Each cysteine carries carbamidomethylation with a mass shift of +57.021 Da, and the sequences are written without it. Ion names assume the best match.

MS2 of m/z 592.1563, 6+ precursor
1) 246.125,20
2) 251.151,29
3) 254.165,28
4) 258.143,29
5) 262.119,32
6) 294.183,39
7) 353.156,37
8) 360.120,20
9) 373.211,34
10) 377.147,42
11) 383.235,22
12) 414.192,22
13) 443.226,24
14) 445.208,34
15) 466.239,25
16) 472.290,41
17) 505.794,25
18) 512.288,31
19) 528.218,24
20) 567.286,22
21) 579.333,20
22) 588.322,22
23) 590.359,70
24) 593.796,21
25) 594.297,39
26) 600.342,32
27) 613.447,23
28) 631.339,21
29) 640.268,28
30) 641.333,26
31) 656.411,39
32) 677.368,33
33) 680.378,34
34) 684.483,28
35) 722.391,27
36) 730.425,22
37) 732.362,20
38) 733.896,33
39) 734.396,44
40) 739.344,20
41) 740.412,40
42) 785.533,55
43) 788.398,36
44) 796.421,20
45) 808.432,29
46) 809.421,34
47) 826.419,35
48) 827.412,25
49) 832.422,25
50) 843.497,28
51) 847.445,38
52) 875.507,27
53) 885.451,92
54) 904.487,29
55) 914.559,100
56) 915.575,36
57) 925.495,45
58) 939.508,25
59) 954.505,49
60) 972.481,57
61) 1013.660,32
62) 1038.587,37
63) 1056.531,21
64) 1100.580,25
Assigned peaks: 885.451 [y7] | 972.481 [y8] | 954.505 [y16(2+)] | 377.147 [b3] | 847.445 [y14(2+)] | 353.156 [int. SQH] | 788.398 [y6] | 262.119 [b2] | 512.288 [y4] | 641.333 [y5] | 1100.580 [y9] | 443.226 [y7(2+)] | 360.120 [b3-NH3] | 739.344 [int. PFEEHV]
Match: FNDLGEGHFKGLVLITLSQHLQKSPFEEHVK, probability 0.90
Mods: none
Matched intensity: 25%
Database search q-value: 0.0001
Protein match: Albumin (ALB, Q6WDN9)
Protein positions: 35-65
Organism: Cavia porcellus
Order taken from the database: F1-N2, L4-I15, T16-L17, S18-Q22, E28-K31

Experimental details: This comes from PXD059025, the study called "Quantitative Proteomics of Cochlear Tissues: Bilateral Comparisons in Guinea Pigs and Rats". The study covers Rattus norvegicus and Cavia porcellus. The sample: run type: fraction series; material: cochlea (whole tissue); health: healthy; extract: SDS-PAGE in-gel trypsin digest; fraction: gel slice 4. Digestion protease: trypsin. Run on Q Exactive, fragmented with HCD.